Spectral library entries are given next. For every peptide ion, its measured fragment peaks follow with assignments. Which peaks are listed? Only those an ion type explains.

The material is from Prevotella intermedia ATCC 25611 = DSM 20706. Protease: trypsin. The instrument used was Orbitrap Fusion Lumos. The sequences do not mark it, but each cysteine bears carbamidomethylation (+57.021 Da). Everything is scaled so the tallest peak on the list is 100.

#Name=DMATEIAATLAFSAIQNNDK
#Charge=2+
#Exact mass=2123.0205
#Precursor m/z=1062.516
| m/z | relative abundance | annotation |
| ----- | ----- | ----- |
| 213.088 | 11 | internal TE-H2O |
| 219.080 | 14 | a2 |
| 231.097 | 17 | internal TE |
| 247.075 | 43 | b2 |
| 318.112 | 20 | b3 |
| 344.180 | 11 | internal TEI |
| 376.182 | 17 | y3 |
| 401.149 | 26 | b4-H2O |
| 415.218 | 16 | internal ATEI |
| 419.161 | 17 | b4 |
| 490.226 | 35 | y4 |
| 530.191 | 60 | b5-H2O |
| 548.203 | 25 | b5 |
| 600.271 | 14 | y5-H2O |
| 601.260 | 27 | y5-NH3 |
| 618.284 | 46 | y5 |
| 661.285 | 14 | b6 |
| 714.312 | 14 | b7-H2O |
| 731.372 | 19 | y6 |
| 732.324 | 23 | b7 |
| 802.404 | 33 | y7 |
| 803.355 | 10 | b8 |
| 886.396 | 14 | b9-H2O |
| 889.438 | 39 | y8 |
| 904.403 | 9 | b9 |
| 1036.505 | 66 | y9 |
| 1089.535 | 10 | y10-H2O |
| 1090.521 | 10 | y10-NH3 |
| 1107.543 | 100 | y10 |
| 1220.621 | 27 | y11 |
| 1321.674 | 41 | y12 |
| 1392.712 | 60 | y13 |
| 1463.746 | 48 | y14 |
ID confidence: 99%

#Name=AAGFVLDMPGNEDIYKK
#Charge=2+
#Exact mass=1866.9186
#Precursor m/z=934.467
| m/z | relative abundance | annotation |
| ----- | ----- | ----- |
| 115.086 | 3 | a2 |
| 120.080 | 17 | imm F |
| 129.102 | 10 | y1-H2O |
| 136.075 | 5 | imm Y |
| 143.081 | 8 | b2 |
| 147.113 | 5 | y1 |
| 177.102 | 12 | internal GF-CO |
| 200.102 | 21 | b3 |
| 205.097 | 5 | internal GF |
| 269.124 | 3 | internal PGN |
| 275.208 | 7 | y2 |
| 276.134 | 10 | internal AGF |
| 292.165 | 7 | internal YK |
| 304.165 | 13 | internal GFV |
| 319.176 | 44 | a4 |
| 328.186 | 12 | internal VLD |
| 347.171 | 37 | b4 |
| 375.202 | 14 | internal AGFV |
| 392.182 | 5 | internal DIY |
| 398.166 | 6 | internal PGNE |
| 418.245 | 16 | a5 |
| 438.271 | 8 | y3 |
| 446.239 | 19 | b5 |
| 513.193 | 22 | internal PGNED |
| 532.274 | 7 | y9²⁺ |
| 551.355 | 12 | y4 |
| 559.326 | 3 | b6 |
| 626.276 | 9 | internal PGNEDI |
| 666.384 | 8 | y5 |
| 674.352 | 10 | b7 |
| 966.487 | 11 | y8 |
| 1045.531 | 6 | y9-H2O |
| 1063.539 | 100 | y9 |
| 1176.572 | 4 | y10-H2O |
| 1194.580 | 36 | y10 |
| 1292.583 | 6 | y11-NH3 |
| 1309.605 | 44 | y11 |
| 1422.689 | 43 | y12 |
| 1521.761 | 13 | y13 |
ID confidence: 99%

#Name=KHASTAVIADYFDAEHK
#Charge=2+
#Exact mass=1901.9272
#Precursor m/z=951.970
| m/z | relative abundance | annotation |
| ----- | ----- | ----- |
| 110.071 | 85 | imm H |
| 129.102 | 32 | y1-H2O |
| 181.108 | 10 | internal HA-CO |
| 209.103 | 47 | internal HA |
| 249.134 | 15 | b2-NH3 |
| 266.161 | 100 | b2 |
| 284.172 | 69 | y2 |
| 319.187 | 18 | b3-H2O |
| 337.198 | 36 | b3 |
| 413.214 | 14 | y3 |
| 484.251 | 47 | y4 |
| 489.258 | 12 | b10-NH3²⁺ |
| 578.299 | 12 | b6-H2O |
| 596.312 | 27 | b6 |
| 599.278 | 19 | y5 |
| 695.384 | 35 | b7 |
| 746.346 | 19 | y6 |
| 808.469 | 24 | b8 |
| 878.916 | 16 | b16²⁺ |
| 887.923 | 52 | y16²⁺ |
| 888.424 | 71 | y16²⁺+i |
| 909.407 | 52 | y7 |
| 942.966 | 25 | prec-H2O²⁺ |
| 994.537 | 15 | b10 |
| 1024.437 | 32 | y8 |
| 1095.476 | 62 | y9 |
| 1190.552 | 18 | y10-H2O |
| 1208.557 | 54 | y10 |
| 1307.622 | 31 | y11 |
| 1308.633 | 36 | y11+i |
| 1378.666 | 37 | y12 |
| 1419.679 | 16 | b13 |
| 1479.709 | 28 | y13 |
| 1566.738 | 41 | y14 |
| 1619.770 | 55 | b15 |
| 1637.777 | 56 | y15 |
| 1638.784 | 75 | y15+i |
ID confidence: 99%